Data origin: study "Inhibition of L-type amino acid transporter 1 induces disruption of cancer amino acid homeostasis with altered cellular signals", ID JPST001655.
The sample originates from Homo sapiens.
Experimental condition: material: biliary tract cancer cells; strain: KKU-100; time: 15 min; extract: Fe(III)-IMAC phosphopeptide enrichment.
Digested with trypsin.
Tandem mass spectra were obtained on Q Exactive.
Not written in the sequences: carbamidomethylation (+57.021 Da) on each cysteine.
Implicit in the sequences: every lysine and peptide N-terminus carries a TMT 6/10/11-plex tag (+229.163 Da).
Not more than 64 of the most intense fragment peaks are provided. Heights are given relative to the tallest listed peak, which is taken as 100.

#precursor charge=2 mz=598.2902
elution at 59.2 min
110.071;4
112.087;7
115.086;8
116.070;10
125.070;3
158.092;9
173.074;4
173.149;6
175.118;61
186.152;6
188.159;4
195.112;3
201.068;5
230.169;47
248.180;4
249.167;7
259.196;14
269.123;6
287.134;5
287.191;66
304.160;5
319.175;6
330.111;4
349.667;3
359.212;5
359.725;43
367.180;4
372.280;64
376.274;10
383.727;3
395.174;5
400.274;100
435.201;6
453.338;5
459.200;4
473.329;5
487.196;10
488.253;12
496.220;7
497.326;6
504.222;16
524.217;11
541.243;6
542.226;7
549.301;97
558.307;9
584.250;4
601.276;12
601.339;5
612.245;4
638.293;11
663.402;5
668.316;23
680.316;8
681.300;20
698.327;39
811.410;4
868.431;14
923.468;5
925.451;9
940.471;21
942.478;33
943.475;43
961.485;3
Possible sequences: {"GLPPS[Phospho]MER": "99%"}
PTMs: phosphorylation on S5
Chemical formula: C45[13C]4H84N12[15N]O17PS
Calculated monoisotopic mass: 1194.5671 Da
Intensity explained: 57%
Bond coverage: 6 of 7
Source protein: RNA-binding motif protein, X chromosome (RBMX, P38159)
Residues: 348-355
Organism: Homo sapiens
Peaks accounted for:
mz,ion
175.118,y1
304.160,y2
435.201,y3
287.191,b1
400.274,b2
497.326,b3
158.092,y1-NH3
287.134,y2-NH3
504.222,y4-H3PO4
601.276,y5-H3PO4
698.327,y6-H3PO4
349.667,y6-H3PO4(2+)
811.410,y7-H3PO4
663.402,b5-H3PO4
259.196,a1
372.280,a2
549.301,precursor-H3PO4(2+)
195.112,internal PP
112.087,imm R-NH3
230.169,tag ion